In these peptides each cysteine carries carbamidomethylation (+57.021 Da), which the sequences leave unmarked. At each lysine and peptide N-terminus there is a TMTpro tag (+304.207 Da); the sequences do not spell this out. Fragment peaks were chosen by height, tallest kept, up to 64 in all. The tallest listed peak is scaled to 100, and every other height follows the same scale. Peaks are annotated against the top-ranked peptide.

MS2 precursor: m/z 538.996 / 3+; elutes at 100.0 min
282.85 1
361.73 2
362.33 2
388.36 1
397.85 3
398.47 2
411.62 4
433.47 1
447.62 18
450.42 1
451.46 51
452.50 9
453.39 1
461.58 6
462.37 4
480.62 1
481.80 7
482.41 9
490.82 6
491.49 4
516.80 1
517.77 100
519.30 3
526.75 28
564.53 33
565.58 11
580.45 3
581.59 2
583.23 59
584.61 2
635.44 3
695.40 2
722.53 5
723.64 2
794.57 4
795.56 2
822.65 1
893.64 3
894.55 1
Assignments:
397.85 b4++
411.62 y5++
447.62 b5++
451.46 y1
481.80 b6-H2O++
490.82 b6++
517.77 b7-H2O++
526.75 b7++
564.53 y2
565.58 y2 isotope
583.23 b8++
635.44 y3
722.53 y4
723.64 y4 isotope
794.57 b4
795.56 b4 isotope
893.64 b5
894.55 b5 isotope
Match: FNEVVSALK
Certainty: secure, 99%
Formula: C62[13C]14H125N13[15N]4O20
Share of listed intensity explained: 85%
Cleavages seen: 5 of 8
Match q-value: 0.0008
From protein: Unconventional myosin-VI (Myo6, Q64331)
Protein positions: 853-861
Neutral mass: 1613.966 Da

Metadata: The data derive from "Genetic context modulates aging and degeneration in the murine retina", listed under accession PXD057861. Organism: Mus musculus. Proteomics part of a multi-omics study of retinal aging across nine genetically diverse mouse strains (C57BL/6J, 129S1/SvImJ, NZO/HlLtJ, WSB/EiJ, CAST/EiJ, PWK/PhJ, NOD/ShiLtJ, A/J, BALB/cJ) at 4, 12 and 18+ months in both sexes. Retinal samples were randomized into TMTpro 16-plex multiplexes with a pooled carrier channel, so each run mixes strains and ages. Conditions of this sample: material: retina; mixed conditions: nine mouse strains at 4, 12 and 18 months, both sexes, plus pooled carrier channel. enzyme=trypsin. Fragment spectra were generated by CID and measured on Orbitrap Eclipse. Fragment tolerance: 0.5 m/z.